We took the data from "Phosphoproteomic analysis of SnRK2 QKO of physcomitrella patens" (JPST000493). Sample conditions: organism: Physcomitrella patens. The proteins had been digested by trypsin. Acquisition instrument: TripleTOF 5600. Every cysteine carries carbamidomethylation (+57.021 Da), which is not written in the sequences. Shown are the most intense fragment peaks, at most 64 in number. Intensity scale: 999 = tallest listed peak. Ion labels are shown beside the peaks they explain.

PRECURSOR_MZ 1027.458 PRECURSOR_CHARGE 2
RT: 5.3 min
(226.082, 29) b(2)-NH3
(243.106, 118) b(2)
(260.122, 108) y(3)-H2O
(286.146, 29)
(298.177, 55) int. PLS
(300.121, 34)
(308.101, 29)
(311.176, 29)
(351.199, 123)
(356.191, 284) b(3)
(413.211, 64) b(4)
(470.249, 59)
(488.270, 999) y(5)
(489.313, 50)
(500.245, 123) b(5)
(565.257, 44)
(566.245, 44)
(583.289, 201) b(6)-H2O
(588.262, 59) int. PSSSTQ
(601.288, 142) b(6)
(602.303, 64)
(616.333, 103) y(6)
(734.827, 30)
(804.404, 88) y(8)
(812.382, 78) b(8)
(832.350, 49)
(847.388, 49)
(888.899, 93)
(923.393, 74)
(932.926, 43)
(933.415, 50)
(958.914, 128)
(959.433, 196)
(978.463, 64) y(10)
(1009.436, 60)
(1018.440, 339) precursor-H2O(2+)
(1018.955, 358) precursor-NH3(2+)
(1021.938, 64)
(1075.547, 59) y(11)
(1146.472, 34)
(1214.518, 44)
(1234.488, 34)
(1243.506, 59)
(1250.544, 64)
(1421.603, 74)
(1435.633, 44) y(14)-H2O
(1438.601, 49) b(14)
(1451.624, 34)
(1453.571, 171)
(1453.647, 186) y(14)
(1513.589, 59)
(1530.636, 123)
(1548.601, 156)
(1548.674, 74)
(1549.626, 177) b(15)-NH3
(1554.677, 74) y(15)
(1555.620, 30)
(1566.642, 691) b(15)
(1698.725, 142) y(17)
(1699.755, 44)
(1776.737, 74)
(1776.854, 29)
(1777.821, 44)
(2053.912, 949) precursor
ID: NQIGSTPNS(ph)PSSSTQPLSAT (75%); else NQIGSTPNSPSS(ph)STQPLSAT (10%); else NQIGSTPNSPS(ph)SSTQPLSAT (10%)